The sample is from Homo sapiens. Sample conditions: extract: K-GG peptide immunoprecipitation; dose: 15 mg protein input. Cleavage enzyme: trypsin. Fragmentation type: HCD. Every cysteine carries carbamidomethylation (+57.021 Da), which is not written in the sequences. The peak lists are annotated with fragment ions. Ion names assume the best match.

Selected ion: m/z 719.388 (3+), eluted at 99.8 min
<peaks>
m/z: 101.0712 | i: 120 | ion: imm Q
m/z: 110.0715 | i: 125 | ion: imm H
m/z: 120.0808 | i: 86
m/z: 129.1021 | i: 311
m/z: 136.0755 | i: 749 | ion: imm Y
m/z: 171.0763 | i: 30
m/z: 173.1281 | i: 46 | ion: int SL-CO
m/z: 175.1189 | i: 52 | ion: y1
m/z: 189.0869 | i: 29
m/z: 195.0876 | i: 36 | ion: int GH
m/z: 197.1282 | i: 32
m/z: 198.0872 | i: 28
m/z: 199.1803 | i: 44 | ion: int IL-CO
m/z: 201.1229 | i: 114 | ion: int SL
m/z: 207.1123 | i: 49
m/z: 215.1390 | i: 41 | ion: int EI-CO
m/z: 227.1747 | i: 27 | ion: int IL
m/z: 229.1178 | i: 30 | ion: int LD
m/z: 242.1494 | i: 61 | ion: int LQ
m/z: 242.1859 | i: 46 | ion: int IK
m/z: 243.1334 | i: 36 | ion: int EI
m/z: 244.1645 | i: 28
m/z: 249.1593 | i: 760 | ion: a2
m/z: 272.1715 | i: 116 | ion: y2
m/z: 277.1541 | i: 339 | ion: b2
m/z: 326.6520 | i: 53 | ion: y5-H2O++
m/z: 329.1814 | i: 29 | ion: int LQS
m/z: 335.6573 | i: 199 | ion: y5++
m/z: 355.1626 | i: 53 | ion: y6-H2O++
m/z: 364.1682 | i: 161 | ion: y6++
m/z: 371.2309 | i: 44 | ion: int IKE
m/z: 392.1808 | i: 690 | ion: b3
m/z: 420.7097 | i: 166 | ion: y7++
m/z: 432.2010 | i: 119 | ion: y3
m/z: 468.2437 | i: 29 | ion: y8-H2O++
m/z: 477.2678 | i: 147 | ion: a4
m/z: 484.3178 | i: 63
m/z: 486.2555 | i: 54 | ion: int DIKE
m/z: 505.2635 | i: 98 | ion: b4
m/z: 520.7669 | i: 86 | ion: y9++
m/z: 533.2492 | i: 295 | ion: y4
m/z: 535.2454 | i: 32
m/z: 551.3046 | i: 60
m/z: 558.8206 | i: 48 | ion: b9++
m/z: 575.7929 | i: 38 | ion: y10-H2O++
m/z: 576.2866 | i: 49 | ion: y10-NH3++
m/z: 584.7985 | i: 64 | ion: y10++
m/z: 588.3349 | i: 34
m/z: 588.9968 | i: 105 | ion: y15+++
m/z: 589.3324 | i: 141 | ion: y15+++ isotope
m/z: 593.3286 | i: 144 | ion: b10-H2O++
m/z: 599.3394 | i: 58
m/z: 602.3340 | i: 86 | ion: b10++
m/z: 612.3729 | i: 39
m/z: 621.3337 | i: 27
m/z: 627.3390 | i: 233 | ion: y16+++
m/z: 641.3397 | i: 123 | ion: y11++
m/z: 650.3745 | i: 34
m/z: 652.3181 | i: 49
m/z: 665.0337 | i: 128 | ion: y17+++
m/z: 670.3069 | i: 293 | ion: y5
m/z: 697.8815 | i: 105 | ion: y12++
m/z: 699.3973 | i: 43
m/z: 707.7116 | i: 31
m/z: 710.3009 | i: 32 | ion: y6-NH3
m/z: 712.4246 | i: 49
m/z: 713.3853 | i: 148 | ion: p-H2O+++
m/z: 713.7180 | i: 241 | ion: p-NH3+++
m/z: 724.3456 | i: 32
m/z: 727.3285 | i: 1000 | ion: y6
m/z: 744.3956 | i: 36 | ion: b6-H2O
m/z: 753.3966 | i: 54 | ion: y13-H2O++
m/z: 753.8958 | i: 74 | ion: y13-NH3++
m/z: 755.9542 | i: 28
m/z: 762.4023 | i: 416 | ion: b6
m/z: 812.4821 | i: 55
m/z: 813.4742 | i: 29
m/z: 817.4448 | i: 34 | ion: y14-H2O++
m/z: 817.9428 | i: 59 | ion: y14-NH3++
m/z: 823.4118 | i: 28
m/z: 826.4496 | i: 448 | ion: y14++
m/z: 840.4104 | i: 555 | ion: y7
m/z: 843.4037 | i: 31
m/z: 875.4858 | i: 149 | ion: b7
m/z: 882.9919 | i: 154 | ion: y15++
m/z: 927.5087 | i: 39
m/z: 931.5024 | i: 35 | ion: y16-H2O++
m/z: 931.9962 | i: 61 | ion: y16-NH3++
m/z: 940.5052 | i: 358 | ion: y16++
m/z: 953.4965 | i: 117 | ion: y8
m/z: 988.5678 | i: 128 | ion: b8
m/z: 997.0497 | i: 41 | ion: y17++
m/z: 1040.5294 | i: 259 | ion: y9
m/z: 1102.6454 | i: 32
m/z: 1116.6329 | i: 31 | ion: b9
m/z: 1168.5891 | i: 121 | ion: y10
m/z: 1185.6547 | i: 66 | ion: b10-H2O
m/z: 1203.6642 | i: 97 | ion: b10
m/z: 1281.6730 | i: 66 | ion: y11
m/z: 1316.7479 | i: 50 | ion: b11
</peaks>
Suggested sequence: YLDIKEILQSLLGHTCPR, 99%
Cleavages seen: 16 of 17; Taxon: Homo sapiens; Precursor neutral mass: 2155.142 Da; Order not shown by the fragments: K5-E6